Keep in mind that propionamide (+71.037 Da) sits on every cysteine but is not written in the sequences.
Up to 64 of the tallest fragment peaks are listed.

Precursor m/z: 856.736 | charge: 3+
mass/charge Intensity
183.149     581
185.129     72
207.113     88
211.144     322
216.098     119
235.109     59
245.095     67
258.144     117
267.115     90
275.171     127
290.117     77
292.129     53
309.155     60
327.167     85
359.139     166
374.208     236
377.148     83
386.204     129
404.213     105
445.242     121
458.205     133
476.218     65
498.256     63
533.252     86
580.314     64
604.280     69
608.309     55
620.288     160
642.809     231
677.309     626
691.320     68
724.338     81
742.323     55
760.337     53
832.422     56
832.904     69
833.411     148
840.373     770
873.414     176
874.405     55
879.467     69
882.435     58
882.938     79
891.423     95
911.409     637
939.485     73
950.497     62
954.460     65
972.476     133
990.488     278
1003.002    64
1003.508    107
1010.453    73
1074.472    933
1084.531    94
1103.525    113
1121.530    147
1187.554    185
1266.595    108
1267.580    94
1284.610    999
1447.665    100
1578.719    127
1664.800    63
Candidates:
1. SAMSVQSSLVMYPIYAYGSEEQK - 0.99
Modified residues: none
Elemental formula: C113H174N26O38S2
Theoretical neutral mass: 2567.1924 Da
Share of listed intensity explained: 74%
Bond coverage: 17 of 22
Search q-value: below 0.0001
Organism: Bos taurus
Residues whose order the peaks leave open: S1-M3, S7-L9, Q22-K23
Matched peaks: 183.149 int PI-CO; 207.113 int YA-CO; 211.144 int PI; 216.098 int QS; 235.109 int YA; 258.144 y(2)-NH3; 275.171 y(2); 290.117 b(3); 292.129 int AYG; 359.139 b(4)-H2O; 374.208 int YPI; 377.148 b(4); 386.204 y(3)-H2O; 404.213 y(3); 445.242 int PIYA; 458.205 b(5)-H2O; 476.218 b(5); 533.252 y(4); 604.280 b(6); 608.309 int PIYAY; 620.288 y(5); 642.809 y(11) 2+; 677.309 y(6); 724.338 y(12) 2+; 840.373 y(7); 873.414 b(9)-H2O; 874.405 b(9)-NH3; 891.423 b(9); 911.409 y(8); 972.476 b(10)-H2O; 990.488 b(10); 1074.472 y(9); 1103.525 b(11)-H2O; 1121.530 b(11); 1187.554 y(10); 1266.595 b(12)-H2O; 1267.580 b(12)-NH3; 1447.665 y(12); 1578.719 y(13)

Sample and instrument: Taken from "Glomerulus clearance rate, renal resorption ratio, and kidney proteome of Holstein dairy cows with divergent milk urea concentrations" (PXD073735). Sampled organism(s): Bos taurus. Experimental condition: strain: German Holstein; material: kidney cortex and medulla; medium: total mixed ration, 15% crude protein. The enzyme used for digestion was trypsin. Instrument used: Q Exactive HF.